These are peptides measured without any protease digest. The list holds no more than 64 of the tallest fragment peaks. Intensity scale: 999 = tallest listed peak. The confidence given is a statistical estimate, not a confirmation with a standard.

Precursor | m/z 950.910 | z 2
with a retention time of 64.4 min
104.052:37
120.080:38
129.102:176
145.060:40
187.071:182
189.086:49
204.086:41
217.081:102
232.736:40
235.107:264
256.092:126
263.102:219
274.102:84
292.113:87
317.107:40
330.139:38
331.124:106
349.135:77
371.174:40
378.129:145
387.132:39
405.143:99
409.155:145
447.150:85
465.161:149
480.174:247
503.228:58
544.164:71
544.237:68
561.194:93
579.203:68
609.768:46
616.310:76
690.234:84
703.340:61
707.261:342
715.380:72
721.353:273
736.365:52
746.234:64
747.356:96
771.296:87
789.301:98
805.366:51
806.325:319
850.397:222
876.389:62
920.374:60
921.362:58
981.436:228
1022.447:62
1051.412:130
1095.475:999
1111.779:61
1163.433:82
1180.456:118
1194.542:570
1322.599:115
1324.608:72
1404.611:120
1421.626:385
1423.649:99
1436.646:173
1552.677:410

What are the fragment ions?
104.052 is M immonium, 120.080 is F immonium, 145.060 is internal-GS, 187.071 is y2-18, 189.086 is internal-SE-28, 217.081 is internal-SE, 235.107 is a2, 263.102 is b2, 274.102 is y3-18, 292.113 is y3, 317.107 is internal-DSN, 330.139 is internal-SNQ, 331.124 is y4-18, 349.135 is y4, 378.129 is b3, 405.143 is internal-MGSE, 447.150 is b4-18, 465.161 is b4, 480.174 is y5, 503.228 is internal-NMEK, 561.194 is b5-18, 579.203 is b5, 690.234 is b6-17, 703.340 is y7-18, 707.261 is b6, 721.353 is y7, 789.301 is b7-17, 806.325 is b7, 850.397 is y8, 920.374 is b8, 981.436 is y9, 1051.412 is b9, 1095.475 is y10, 1163.433 is b10-17, 1180.456 is b10, 1194.542 is y11, 1322.599 is y12, 1404.611 is b12-17, 1421.626 is b12, 1436.646 is y13, 1552.677 is b13

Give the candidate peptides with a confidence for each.
DFDSNQVNMEKIMGSEG, 99%

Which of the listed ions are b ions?
b2, b3, b4, b5, b6, b7, b8, b9, b10, b12 and b13.